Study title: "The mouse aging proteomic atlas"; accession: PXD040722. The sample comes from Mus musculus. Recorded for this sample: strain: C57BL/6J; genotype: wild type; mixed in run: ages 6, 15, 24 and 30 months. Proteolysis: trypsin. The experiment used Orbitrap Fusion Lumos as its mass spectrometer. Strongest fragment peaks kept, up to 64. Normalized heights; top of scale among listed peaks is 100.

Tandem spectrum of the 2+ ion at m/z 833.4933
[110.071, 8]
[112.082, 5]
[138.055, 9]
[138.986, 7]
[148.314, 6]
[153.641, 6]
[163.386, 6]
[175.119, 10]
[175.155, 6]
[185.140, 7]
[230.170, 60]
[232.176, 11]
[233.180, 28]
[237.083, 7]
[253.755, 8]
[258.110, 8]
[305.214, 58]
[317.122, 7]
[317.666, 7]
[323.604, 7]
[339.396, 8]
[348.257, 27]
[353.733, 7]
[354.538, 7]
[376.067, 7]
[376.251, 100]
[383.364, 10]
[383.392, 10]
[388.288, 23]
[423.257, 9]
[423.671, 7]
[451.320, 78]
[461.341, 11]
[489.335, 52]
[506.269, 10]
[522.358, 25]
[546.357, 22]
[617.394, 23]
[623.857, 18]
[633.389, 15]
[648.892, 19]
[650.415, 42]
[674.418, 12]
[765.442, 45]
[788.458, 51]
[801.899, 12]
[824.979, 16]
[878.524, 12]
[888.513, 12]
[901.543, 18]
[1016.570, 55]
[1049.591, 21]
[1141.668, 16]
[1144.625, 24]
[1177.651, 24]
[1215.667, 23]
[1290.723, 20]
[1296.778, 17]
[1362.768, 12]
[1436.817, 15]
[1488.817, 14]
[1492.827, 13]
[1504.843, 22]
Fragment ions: 376.251 -> b1, 451.320 -> y1, 305.214 -> cleaved tag, 1016.570 -> b8, 489.335 -> b2, 788.458 -> b6, 765.442 -> y4, 650.415 -> y3, 348.257 -> a1, 522.358 -> y2, 1177.651 -> y9, 1144.625 -> b9, 1215.667 -> b10, 617.394 -> b4, 546.357 -> b3, 1049.591 -> y7, 1290.723 -> y10, 901.543 -> b7, 824.979 -> parent-NH3²⁺, 633.389 -> y3-NH3, 878.524 -> y5, 674.418 -> b5, 461.341 -> a2
Top candidate: [TMTpro]-ALGAGNIDQAK[TMTpro] [99%]
Monoisotopic mass: 1664.9707 Da
Precursor mass error: +0.8 ppm
Share of listed intensity explained: 62%
Source protein: Multidrug and toxin extrusion protein 1 (Slc47a1, Q8K0H1)
Position in protein: 323-333
Protein's organism: Mus musculus
Observed mass: 1664.972 Da